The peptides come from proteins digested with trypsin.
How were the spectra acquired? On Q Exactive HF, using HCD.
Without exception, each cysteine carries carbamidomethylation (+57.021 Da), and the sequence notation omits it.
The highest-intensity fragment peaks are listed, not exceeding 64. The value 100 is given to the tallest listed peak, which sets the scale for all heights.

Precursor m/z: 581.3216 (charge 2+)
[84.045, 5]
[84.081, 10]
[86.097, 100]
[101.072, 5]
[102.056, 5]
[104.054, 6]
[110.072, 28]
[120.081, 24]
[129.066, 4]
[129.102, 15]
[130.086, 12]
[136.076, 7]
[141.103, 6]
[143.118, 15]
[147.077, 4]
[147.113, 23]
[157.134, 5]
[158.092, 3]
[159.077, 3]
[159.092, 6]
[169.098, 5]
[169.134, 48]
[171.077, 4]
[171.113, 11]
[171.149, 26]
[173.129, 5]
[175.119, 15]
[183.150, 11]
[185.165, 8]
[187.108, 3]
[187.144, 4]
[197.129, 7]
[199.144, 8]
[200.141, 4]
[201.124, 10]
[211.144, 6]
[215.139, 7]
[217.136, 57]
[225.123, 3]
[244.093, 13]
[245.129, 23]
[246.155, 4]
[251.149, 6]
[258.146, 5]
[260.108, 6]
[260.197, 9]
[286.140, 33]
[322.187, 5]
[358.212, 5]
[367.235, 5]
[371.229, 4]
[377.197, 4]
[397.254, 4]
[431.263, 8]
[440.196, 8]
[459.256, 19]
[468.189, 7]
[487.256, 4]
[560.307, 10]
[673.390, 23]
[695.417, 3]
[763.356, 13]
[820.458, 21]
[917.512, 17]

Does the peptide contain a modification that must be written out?
None.

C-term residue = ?
Lysine, written K.

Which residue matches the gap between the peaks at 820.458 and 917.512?
gap=97.054; residue=proline (P); residue mass=97.053

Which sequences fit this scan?
- LMPFIENGIK [99%]

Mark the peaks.
147.113 [y1]; 260.197 [y2]; 431.263 [y4]; 560.307 [y5]; 673.390 [y6]; 820.458 [y7]; 917.512 [y8]; 459.256 [y8^2]; 245.129 [b2]; 129.102 [y1-H2O]; 130.086 [y1-NH3]; 217.136 [a2]; 143.118 [int GI-CO]; 171.113 [int GI]; 244.093 [int EN]; 358.212 [int PFI]; 487.256 [int PFIE]; 84.045 [imm E-H2O]; 84.081 [imm K-NH3]; 86.097 [imm L/I]; 102.056 [imm E]; 104.054 [imm M]; 120.081 [imm F]

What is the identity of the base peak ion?
For m/z 86.097, the assignment is imm L/I: the immonium ion of leucine or isoleucine.

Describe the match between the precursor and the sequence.
The error is +2.0 ppm, given a calculated m/z of 581.3205.